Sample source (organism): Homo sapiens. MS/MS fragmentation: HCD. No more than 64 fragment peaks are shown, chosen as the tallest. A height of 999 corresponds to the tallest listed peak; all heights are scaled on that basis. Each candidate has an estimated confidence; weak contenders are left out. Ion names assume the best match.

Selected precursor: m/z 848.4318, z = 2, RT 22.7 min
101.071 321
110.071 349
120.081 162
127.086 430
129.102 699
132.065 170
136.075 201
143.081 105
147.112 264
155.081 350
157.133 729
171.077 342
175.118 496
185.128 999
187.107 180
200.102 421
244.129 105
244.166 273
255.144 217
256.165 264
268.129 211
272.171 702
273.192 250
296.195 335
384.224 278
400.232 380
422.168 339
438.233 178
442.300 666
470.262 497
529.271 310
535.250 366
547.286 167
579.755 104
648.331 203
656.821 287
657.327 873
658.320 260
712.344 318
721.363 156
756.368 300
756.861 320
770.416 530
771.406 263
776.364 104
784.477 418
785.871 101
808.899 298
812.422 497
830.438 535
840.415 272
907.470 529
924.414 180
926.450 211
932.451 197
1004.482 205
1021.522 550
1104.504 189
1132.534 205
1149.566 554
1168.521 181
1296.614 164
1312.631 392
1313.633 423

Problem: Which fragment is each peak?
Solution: y1 175.118 | y2 272.171 | y3 400.232 | y4 529.271 | y5 657.327 | y6 770.416 | y7 907.470 | y8 1021.522 | y9 1149.566 | y10 1312.631 | y10^2+ 656.821 | y12^2+ 756.368 | b2 185.128 | b3 256.165 | b4 384.224 | b5 547.286 | b8 926.450 | b11 1296.614 | y2-NH3 255.144 | y8-NH3 1004.482 | y9-NH3 1132.534 | y11-NH3^2+ 712.344 | b6-NH3 658.320 | a2 157.133 | int. AQ 200.102 | Q immonium 101.071 | H immonium 110.071 | Y immonium 136.075 | y10 isotope 1313.633

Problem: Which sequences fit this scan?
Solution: ALAQYQNHLQEQPR
ID confidence: very high